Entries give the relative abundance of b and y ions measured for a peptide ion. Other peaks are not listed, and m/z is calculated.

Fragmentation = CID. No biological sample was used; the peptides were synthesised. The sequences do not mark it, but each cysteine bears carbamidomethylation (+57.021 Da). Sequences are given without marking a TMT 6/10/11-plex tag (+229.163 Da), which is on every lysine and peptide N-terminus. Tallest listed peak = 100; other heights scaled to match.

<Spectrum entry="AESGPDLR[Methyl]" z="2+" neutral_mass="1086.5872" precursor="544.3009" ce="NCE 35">
<mz>786.383 302.219 787.394 189.135 430.250 899.467 574.303 658.352 301.207 517.282 514.298</mz>
<int>100.00 85.99 37.01 5.00 5.00 4.00 3.00 3.00 2.00 2.00 1.00</int>
<ann>"b6" "y2" "y7" "y1" "b2" "b7" "b4" "y6" "b1" "b3" "y4"</ann>
</Spectrum>

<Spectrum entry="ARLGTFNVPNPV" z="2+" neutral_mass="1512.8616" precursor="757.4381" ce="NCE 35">
<mz>650.372 1088.641 1299.737 544.824 698.899 495.290 593.351 989.573 426.235 215.139 525.303 627.414 639.346 728.462 875.530 457.308 570.393 1213.669 329.182 1057.568</mz>
<int>100.00 79.00 26.00 22.00 20.00 16.00 16.00 15.00 11.00 5.00 3.00 3.00 3.00 3.00 3.00 2.00 2.00 2.00 1.00 1.00</int>
<ann>"b10++" "b8" "b10" "b8++" "b11++" "b7++" "b9++" "b7" "y4" "y2" "y5" "b4" "y6" "b5" "b6" "b2" "b3" "y11" "y3" "y10"</ann>
</Spectrum>

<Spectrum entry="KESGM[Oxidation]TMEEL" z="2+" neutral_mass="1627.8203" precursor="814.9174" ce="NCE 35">
<mz>749.370 684.849 620.328 716.471 554.807</mz>
<int>100.00 64.31 21.42 14.28 7.14</int>
<ann>"b9++" "b8++" "b7++" "b2" "b6++"</ann>
</Spectrum>

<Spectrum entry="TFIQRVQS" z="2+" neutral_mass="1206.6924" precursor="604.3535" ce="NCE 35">
<mz>551.832 438.269 591.370 877.489 478.286 719.429 730.421 331.218 487.803 617.337 489.278 974.598 234.108 875.530 333.177</mz>
<int>100.00 41.99 31.01 27.00 18.01 14.00 12.00 11.00 11.00 8.00 6.00 3.00 2.00 2.00 1.00</int>
<ann>"b7++" "b5++" "b3" "y7" "b2" "b4" "y6" "b1" "b6++" "y5" "y4" "b6" "y2" "b5" "y3"</ann>
</Spectrum>

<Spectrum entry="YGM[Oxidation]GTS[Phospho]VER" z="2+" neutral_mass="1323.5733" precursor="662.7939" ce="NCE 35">
<mz>654.312 403.230 1150.469 304.162 393.234 597.290 728.297 570.228 932.354 755.360 450.255 285.618 875.333 922.358 671.276 1021.426 438.170</mz>
<int>100.00 83.01 39.99 37.01 25.00 21.00 18.99 14.00 14.00 12.00 11.00 7.00 7.00 6.00 3.00 3.00 2.00</int>
<ann>"b4" "y3" "b8" "y2" "b1" "b3" "y6" "y4" "y8" "b5" "b2" "y4++" "y7" "b6" "y5" "b7" "y7++"</ann>
</Spectrum>

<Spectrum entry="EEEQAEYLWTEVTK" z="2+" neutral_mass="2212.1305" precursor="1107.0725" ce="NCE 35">
<mz>945.436 992.561 1221.584 806.482 1268.709 745.357 816.394 477.323 617.298 576.392 1397.751 1108.500 1407.663 1468.788 488.255 705.434 376.276 1596.847 1736.822 1637.753 1725.890 1508.711 359.213 634.858 1837.869 1854.932 798.927</mz>
<int>100.00 89.01 85.01 56.98 50.98 50.00 39.99 33.01 32.01 30.00 28.00 26.00 26.00 25.00 21.00 20.00 16.00 14.00 14.00 13.00 10.00 9.00 8.00 7.00 7.00 7.00 2.00</int>
<ann>"b6" "y6" "b8" "y5" "y8" "b4" "b5" "y2" "b3" "y3" "y9" "b7" "b9" "y10" "b2" "y4" "y1" "y11" "b12" "b11" "y12" "b10" "b1" "y8++" "b13" "y13" "y11++"</ann>
</Spectrum>

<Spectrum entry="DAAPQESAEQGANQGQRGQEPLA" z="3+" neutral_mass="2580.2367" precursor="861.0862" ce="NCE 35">
<mz>1141.533 1077.012 984.472 300.192 1012.983 429.234 487.271 770.416 955.496 614.314</mz>
<int>100.00 29.00 16.00 6.00 3.00 2.00 2.00 2.00 2.00 1.00</int>
<ann>"b20++" "b19++" "b17++" "y3" "b18++" "y4" "b3" "y7" "y9" "y6"</ann>
</Spectrum>